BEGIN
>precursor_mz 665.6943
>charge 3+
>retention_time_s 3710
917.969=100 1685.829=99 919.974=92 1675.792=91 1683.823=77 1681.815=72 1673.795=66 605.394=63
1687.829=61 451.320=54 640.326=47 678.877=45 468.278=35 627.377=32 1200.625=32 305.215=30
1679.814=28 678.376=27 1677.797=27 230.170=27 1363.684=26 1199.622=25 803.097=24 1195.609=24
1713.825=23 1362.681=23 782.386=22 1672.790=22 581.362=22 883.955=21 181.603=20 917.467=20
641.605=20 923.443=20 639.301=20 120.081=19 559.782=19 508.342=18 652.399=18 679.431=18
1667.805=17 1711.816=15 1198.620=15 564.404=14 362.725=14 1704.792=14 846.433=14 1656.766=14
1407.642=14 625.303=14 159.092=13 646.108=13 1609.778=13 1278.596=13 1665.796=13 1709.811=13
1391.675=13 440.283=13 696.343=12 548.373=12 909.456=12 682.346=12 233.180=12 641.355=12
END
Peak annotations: no ion series assigned
Putative peptide: not identified
Measured neutral mass: 1994.061 Da

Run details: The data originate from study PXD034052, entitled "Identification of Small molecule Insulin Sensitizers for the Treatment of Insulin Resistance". The analysed material came from Mus musculus. Enzyme used for proteolysis: trypsin. MS2 spectra: HCD, acquired on Orbitrap Eclipse.